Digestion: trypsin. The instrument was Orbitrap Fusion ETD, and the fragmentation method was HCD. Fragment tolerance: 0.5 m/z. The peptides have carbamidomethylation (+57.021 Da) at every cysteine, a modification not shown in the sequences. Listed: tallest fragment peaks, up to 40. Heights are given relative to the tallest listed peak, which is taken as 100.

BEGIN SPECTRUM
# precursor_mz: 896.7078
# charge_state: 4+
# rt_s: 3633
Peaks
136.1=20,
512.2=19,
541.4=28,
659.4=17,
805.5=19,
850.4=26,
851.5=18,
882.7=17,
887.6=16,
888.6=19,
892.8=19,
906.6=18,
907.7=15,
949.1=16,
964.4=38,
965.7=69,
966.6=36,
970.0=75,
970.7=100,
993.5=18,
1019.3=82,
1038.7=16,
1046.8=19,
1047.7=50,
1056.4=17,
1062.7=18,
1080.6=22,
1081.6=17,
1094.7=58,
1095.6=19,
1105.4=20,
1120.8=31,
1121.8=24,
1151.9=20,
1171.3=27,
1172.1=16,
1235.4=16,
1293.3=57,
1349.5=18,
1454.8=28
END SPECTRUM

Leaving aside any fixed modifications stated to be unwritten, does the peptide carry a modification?
Nope.

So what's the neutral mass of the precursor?
Applying (m/z − 1.00728) × 4 yields 3582.802 Da.

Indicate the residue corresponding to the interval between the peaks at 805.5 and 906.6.
A gap of 101.1 fits threonine (T), residue mass 101.0.

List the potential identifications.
{"LGTEEFPLIDQTFYPNHKEMLSSTTYPVVVK": "99%"}

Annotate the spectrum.
136.1 (Imm-Y), 512.2 (b5-H2O), 541.4 (y5), 659.4 (b6-H2O), 805.5 (y7), 887.6 (b8), 888.6 (y8-H2O), 906.6 (y8), 965.7 (y17^2), 970.0 (y25^3), 993.5 (y9), 1019.3 (y26^3), 1062.7 (y10-H2O), 1080.6 (y10), 1081.6 (y10 M+1), 1120.8 (y19^2), 1171.3 (y20^2), 1235.4 (y21^2), 1349.5 (y23^2)